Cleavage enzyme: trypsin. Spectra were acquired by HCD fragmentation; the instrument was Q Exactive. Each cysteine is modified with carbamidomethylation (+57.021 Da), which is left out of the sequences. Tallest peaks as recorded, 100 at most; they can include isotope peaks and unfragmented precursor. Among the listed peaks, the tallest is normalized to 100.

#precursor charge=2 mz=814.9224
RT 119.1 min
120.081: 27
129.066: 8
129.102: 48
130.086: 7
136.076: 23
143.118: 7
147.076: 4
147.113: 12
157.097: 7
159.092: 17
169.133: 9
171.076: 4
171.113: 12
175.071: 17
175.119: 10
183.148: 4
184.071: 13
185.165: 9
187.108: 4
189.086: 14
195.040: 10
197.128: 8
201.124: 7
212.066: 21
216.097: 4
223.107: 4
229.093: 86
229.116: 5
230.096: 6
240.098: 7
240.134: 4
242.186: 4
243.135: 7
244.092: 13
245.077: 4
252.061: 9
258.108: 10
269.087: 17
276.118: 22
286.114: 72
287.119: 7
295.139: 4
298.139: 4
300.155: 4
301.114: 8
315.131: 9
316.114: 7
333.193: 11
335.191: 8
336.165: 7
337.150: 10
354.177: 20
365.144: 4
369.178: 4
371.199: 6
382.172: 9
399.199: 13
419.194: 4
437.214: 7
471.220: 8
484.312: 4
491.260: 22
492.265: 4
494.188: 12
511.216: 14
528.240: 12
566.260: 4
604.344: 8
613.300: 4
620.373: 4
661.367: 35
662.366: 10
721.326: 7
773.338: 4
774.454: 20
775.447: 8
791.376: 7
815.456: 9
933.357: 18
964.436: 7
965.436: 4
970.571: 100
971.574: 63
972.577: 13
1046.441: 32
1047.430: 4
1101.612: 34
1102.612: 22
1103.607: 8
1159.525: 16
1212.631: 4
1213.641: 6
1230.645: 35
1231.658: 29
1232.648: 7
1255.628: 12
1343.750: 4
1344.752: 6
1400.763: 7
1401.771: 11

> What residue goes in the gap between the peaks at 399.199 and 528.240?
They sit 129.041 apart, and that matches glutamate (E) (residue mass 129.043).

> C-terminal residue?
Lysine [K].

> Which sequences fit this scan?
1) NNGLEMPVLGLGTWK (confidence 0.99)

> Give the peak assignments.
- 970.571: y9
- 229.093: b2
- 286.114: b3
- 971.574: y9 M+1
- 129.102: y1-H2O
- 1230.645: y11
- 661.367: y6
- 1101.612: y10
- 1231.658: y11 M+1
- 491.260: y4
- 1102.612: y10 M+1
- 212.066: b2-NH3
- 774.454: y7
- 269.087: b3-NH3
- 159.092: imm(W)
- 511.216: b5-NH3
- 972.577: y9 M+2
- 399.199: b4
- 147.113: y1
- 171.113: int. GL
- 528.240: b5
- 333.193: y2
- 1401.771: y13 M+1
- 662.366: y6 M+1
- 169.133: int. PV-CO
- 382.172: b4-NH3
- 1103.607: y10 M+2
- 604.344: y5
- 197.128: int. PV
- 287.119: b3 M+1
- 1400.763: y13
- 243.135: int. LE
- 143.118: int. GL-CO
- 130.086: y1-NH3
- 230.096: b2 M+1
- 300.155: int. GLE
- 492.265: y4 M+1
- 1343.750: y12

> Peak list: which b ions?
b2, b3, b4 and b5.